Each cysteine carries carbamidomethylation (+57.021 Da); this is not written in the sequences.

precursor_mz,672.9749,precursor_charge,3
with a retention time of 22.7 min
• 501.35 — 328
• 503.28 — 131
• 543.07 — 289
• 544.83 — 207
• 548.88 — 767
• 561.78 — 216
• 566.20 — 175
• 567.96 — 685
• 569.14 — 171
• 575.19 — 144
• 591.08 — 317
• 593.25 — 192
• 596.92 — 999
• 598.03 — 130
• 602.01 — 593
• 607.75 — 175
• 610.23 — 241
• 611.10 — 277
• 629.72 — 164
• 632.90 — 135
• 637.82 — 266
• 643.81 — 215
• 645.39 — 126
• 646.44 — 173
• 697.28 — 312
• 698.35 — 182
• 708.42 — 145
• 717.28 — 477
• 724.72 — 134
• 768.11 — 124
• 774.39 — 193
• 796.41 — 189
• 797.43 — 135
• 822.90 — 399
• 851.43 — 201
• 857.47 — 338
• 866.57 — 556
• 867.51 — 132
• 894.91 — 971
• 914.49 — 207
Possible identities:
  EVSGPNETS(fo)SPGSEKPSGSR | very weak
  EVSGPNETSS(fo)PGSEKPSGSR | very weak
  EVSGPNET(fo)SSPGSEKPSGSR | very weak
These differ only in where the modification sits.
Measured neutral mass: 2015.903 Da
Interpreted peaks (first sequence): 501.35 [y10++], 503.28 [y5], 544.83 [y11++], 566.20 [b6-H2O], 567.96 [y17+++], 717.28 [y14++], 774.39 [y15++], 796.41 [b8-H2O], 822.90 [y16++], 851.43 [y17++], 894.91 [y18++]

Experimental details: Species in the dataset: Mus musculus and Rattus norvegicus. Multi-epitope affinity purifications with many antibodies against synaptic proteins, using solubilized mouse brain membranes, were analysed by label-free MS to map trans-synaptic protein networks; IgG and target-knockout APs serve as negative controls. Knockdown of the tetraspanin T178B in cultured neurons tested its role in the Neurexin-T178-PTPR core module. Experimental condition: material: brain membrane fraction; treatment: affinity purification with anti-GBRG2; method: Orbitrap Elite, CID top10. The digest was prepared with trypsin. The fragment scans are low resolution (about ±0.5 m/z).